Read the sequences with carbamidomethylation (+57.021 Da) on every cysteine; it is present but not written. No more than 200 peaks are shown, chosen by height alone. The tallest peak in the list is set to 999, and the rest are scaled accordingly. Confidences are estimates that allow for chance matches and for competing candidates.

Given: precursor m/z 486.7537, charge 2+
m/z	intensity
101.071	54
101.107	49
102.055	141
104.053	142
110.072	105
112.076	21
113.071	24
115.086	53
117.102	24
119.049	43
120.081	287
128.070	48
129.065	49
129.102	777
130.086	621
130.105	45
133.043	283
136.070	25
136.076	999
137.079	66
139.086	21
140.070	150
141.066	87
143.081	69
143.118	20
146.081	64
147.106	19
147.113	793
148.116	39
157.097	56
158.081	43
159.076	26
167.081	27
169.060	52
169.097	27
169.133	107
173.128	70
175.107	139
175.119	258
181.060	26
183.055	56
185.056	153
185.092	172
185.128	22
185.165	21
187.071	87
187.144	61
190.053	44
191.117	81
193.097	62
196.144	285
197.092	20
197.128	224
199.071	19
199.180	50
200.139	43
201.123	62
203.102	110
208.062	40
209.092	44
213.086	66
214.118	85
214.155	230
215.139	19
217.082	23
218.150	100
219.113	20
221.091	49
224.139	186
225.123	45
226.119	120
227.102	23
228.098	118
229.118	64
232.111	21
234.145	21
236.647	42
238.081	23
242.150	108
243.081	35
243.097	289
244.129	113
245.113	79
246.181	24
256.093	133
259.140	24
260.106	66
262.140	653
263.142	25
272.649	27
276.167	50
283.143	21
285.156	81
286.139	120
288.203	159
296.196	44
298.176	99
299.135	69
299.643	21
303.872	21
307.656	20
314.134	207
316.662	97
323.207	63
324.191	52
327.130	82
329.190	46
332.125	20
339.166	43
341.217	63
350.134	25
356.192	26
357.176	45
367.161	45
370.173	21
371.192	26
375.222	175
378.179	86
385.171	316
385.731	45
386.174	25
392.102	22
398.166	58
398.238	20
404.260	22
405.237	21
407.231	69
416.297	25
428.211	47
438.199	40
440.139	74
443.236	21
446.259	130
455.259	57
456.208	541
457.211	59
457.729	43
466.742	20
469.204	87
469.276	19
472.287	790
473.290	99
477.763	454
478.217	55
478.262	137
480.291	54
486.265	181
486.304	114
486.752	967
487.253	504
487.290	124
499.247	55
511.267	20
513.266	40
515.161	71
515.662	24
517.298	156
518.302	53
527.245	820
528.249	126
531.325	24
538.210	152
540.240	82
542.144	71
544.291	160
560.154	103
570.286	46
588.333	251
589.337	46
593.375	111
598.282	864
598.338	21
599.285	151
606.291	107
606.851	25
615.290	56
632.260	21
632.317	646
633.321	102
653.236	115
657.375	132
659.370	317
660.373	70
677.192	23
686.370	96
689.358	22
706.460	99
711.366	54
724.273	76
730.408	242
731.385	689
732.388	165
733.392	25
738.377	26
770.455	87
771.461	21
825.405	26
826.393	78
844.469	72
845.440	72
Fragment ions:
* 147.113 = y1 +K
* 218.150 = y2 +A
* 659.370 = y6
* 443.236 = y8²⁺ +PE
* 185.092 = b2 +SP
* 314.134 = b3 +E
* 826.393 = b8
* 129.102 = y1-H2O
* 130.086 = y1-NH3
* 200.139 = y2-H2O
* 201.123 = y2-NH3
* 167.081 = b2-H2O
* 157.097 = a2
* 286.139 = a3
* 486.752 = parent²⁺
* 101.071 = immonium Q
* 101.107 = immonium K
* 102.055 = immonium E
* 130.105 = y1-H2O 13C
* 148.116 = y1 13C
* 487.253 = parent²⁺ 13C
* 660.373 = y6 13C
Putative peptide: SPELQAEAK
Probability: 0.45
Neutral mass: 971.493 Da

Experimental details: Sample origin: Homo sapiens. Sample details: material: right atrium biopsy; clinical group: mitral valve regurgitation; fraction: 6. Digestion: trypsin. The instrument was Q Exactive, and the fragmentation method was HCD.